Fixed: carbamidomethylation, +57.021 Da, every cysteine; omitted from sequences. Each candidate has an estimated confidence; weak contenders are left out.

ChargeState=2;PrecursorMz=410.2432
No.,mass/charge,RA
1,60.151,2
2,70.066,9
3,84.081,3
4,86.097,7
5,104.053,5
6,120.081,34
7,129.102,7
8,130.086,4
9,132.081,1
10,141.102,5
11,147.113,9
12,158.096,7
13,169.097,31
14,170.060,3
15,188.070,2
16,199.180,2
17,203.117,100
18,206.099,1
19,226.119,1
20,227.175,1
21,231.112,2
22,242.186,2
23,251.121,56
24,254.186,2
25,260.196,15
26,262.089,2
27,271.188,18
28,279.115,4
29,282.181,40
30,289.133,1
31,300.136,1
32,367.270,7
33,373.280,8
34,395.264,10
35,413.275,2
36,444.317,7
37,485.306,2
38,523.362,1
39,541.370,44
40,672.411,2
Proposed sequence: FMPAILK - high
Mods: none
Monoisotopic mass: 818.4724 Da
Mass error: -0.7 ppm
Explained intensity: 70%
Cleavages seen: 6 of 6
Protein match: Elongation factor G (fus, D8DYN8)
Organism: Segatella baroniae
Precursor neutral mass: 818.472 Da
Residues whose order the peaks leave open: none
Assigned peaks: 70.066: P immonium; 84.081: K-NH3 immonium; 86.097: L/I immonium; 104.053: M immonium; 120.081: F immonium; 129.102: y1-H2O; 130.086: y1-NH3; 141.102: int(PA-CO); 147.113: y1; 169.097: int(PA); 199.180: int(IL-CO); 227.175: int(IL); 242.186: y2-H2O; 251.121: a2; 260.196: y2; 271.188: y5^2; 279.115: b2; 282.181: int(PAI); 300.136: int(MPA); 373.280: y3; 395.264: int(PAIL); 444.317: y4; 541.370: y5; 672.411: y6

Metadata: The sample under study is from Segatella baroniae B14. Recorded for this sample: strain: B14; material: cells; medium: M2-B. The proteins had been digested by trypsin. Precursors were fragmented using HCD; instrument: Q Exactive HF.